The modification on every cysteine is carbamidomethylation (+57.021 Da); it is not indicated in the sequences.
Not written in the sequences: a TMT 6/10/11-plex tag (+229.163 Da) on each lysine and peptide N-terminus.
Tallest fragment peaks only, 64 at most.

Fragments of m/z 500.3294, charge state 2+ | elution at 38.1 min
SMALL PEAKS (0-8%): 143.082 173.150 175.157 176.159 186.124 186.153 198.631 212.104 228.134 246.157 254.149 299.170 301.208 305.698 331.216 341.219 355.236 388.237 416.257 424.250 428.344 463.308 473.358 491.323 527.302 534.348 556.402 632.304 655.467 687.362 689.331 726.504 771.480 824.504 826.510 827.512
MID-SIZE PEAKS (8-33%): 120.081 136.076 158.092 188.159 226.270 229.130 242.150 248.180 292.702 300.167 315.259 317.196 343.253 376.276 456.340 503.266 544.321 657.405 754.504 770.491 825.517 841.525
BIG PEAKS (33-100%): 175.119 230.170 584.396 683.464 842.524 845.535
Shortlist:
#1 LLQVAAR (confidence 0.99)
PTMs: only the fixed ones
Molecular formula: C42[13C]4H83N12[15N]O11
Share of listed intensity explained: 59%
Bond coverage: 6 of 6
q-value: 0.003
From protein: GRIP and coiled-coil domain-containing protein 1 (GCC1, Q96CN9)
Protein's organism: Homo sapiens
Neutral mass: 998.644 Da
Fragment annotation:
ion	m/z
internal AA	143.082
y1-NH3	158.092
y1	175.119
internal QV	228.134
y2-NH3	229.130
cleaved tag	230.170
internal LQ	242.150
y2	246.157
internal QVA	299.170
y3-NH3	300.167
a1	315.259
y3	317.196
internal LQV	341.219
b1	343.253
y4	416.257
a2	428.344
b2	456.340
p-H2O++	491.323
y5-NH3	527.302
y5	544.321
a3	556.402
b3	584.396
a4	655.467
y6	657.405
b4	683.464
a5	726.504
b5	754.504

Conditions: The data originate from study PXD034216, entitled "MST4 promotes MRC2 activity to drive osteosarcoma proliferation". The sample under study is from Homo sapiens. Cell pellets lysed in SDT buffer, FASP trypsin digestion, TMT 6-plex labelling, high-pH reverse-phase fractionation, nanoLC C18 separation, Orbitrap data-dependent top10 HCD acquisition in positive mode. Proteolysis was carried out with trypsin. Fragmentation: HCD; instrument: Orbitrap Fusion.